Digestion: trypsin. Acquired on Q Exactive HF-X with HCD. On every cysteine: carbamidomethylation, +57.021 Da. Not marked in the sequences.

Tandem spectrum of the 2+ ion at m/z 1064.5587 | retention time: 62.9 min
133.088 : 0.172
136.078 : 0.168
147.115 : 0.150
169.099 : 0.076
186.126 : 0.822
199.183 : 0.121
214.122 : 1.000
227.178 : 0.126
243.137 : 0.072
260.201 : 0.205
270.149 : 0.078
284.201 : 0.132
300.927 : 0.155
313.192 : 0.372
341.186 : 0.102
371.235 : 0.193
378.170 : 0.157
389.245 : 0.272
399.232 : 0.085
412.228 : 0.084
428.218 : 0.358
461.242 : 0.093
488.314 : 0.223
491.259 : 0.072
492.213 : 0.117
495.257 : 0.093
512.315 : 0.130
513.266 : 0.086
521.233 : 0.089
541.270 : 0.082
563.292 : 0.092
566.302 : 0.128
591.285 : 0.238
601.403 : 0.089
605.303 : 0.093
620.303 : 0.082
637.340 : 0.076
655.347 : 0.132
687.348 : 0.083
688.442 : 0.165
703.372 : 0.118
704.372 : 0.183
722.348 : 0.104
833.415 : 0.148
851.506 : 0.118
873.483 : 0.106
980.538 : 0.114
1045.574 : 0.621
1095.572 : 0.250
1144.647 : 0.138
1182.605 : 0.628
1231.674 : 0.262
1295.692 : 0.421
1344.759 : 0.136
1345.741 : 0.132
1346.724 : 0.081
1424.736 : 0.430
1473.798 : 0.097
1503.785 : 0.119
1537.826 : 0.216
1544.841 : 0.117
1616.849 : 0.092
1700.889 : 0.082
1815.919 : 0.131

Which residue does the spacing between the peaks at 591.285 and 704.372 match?
Here the gap is 113.087, a match for leucine or isoleucine (L/I) with its residue mass of 113.084.

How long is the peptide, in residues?
Length: 18 residues.

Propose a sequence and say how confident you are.
* NVVDYLELSDEYSLVELK, probability 99%

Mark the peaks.
147.12 -> y1; 260.20 -> y2; 389.25 -> y3; 488.31 -> y4; 601.40 -> y5; 851.51 -> y7; 980.54 -> y8; 1095.57 -> y9; 1182.61 -> y10; 1295.69 -> y11; 1424.74 -> y12; 1537.83 -> y13; 1700.89 -> y14; 1815.92 -> y15; 214.12 -> b2; 313.19 -> b3; 428.22 -> b4; 591.29 -> b5; 704.37 -> b6; 833.42 -> b7; 371.24 -> y3-H2O; 687.35 -> b6-NH3; 186.13 -> a2; 563.29 -> a5; 243.14 -> int. LE; 378.17 -> int. VDY; 491.26 -> int. VDYL; 521.23 -> int. DYLE; 136.08 -> Imm-Y
Probably mixed in: AATPTAAAELSVPLLADELM[+15.9949]K (2+), giving 341.19 -> b4; 655.35 -> b8; 722.35 -> y6; 1045.57 -> y9; 1144.65 -> y10; 1231.67 -> y11; 1344.76 -> y12; 1544.84 -> y14